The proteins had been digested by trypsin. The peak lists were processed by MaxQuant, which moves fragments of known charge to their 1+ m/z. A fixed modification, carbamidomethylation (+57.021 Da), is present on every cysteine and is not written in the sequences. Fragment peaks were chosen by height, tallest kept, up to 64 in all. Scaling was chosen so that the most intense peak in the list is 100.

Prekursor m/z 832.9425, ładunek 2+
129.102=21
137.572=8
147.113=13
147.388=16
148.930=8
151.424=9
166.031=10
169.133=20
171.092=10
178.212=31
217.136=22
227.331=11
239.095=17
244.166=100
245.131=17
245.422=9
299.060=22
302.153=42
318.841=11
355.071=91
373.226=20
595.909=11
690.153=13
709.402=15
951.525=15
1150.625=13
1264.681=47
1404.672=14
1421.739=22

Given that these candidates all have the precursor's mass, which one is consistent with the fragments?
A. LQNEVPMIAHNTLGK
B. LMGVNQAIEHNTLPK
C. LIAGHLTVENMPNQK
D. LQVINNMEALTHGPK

B
Count of matched b and y ions: 1 for A, 9 for B, 1 for C and 3 for D.

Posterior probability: 99%
Annotation:
  147.113 y1
  244.166 y2
  709.402 y6
  951.525 y8
  1150.625 y10
  1264.681 y11
  245.131 b2
  302.153 b3
  1421.739 b13
  129.102 y1-18
  217.136 a2